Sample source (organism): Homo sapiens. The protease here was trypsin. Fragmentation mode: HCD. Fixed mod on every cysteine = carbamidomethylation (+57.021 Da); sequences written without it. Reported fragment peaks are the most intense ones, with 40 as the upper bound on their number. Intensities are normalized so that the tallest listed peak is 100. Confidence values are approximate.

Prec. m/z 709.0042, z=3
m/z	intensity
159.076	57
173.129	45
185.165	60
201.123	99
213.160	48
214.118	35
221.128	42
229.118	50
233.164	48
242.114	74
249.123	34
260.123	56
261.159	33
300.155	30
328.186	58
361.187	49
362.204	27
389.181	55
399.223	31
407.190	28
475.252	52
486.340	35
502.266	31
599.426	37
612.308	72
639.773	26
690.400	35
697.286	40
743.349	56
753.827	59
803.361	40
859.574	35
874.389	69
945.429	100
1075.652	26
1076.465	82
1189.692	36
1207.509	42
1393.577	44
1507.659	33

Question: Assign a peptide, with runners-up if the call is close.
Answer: TGTFIVIDAMMAMMHAEQK, very high, 99%

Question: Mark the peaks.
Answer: 159.076 [b(2)+] | 185.165 [internal-IV-CO] | 201.123 [internal-ID-CO] | 213.160 [internal-IV] | 221.128 [internal-TF-CO] | 229.118 [internal-ID] | 233.164 [internal-FI-CO] | 242.114 [b(3)-H2O+] | 249.123 [internal-TF] | 260.123 [b(3)+] | 261.159 [internal-FI] | 300.155 [internal-IDA] | 328.186 [internal-VID] | 362.204 [internal-TFI] | 389.181 [b(4)-H2O+] | 399.223 [internal-VIDA] | 407.190 [b(4)+] | 475.252 [y(4)+] | 502.266 [b(5)-H2O+] | 612.308 [y(5)+] | 639.773 [y(11)++] | 697.286 [y(12)++] | 743.349 [y(6)+] | 753.827 [y(13)++] | 803.361 [y(14)++] | 874.389 [y(7)+] | 945.429 [y(8)+] | 1076.465 [y(9)+] | 1207.509 [y(10)+] | 1393.577 [y(12)+]

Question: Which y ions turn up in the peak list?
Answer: y4, y5, y6, y7, y8, y9, y10, y11, y12, y13 and y14.

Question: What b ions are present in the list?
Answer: b2, b3 and b4.